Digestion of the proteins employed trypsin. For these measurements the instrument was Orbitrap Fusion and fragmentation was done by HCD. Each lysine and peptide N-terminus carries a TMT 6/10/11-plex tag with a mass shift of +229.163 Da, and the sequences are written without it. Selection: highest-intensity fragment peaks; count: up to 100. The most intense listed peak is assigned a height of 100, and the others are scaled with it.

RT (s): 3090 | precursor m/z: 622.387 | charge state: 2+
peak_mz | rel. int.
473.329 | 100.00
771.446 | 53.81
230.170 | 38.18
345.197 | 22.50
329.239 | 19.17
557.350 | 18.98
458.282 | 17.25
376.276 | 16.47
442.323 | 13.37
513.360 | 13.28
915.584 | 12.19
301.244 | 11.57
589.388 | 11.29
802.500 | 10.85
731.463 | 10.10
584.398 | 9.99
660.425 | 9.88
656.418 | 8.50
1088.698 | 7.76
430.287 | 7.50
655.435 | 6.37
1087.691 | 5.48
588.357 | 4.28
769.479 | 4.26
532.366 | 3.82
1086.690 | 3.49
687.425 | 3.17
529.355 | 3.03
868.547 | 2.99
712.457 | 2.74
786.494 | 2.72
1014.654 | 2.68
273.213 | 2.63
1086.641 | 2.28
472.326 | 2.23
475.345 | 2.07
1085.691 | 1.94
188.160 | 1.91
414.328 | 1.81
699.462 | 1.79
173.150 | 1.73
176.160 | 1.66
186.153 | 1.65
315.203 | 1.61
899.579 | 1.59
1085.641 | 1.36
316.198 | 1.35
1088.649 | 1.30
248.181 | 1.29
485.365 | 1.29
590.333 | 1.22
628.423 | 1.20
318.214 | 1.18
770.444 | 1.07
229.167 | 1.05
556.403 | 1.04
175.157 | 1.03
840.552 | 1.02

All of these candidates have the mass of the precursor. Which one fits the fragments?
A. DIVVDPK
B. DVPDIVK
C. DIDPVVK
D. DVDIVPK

A, that is, DIVVDPK.

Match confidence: confident, 99%
Ion assignments:
  376.276 y1
  473.329 y2
  588.357 y3
  687.425 y4
  786.494 y5
  899.579 y6
  345.197 b1
  458.282 b2
  557.350 b3
  656.418 b4
  771.446 b5
  430.287 a2
  529.355 a3
  628.423 a4
  230.170 whole tag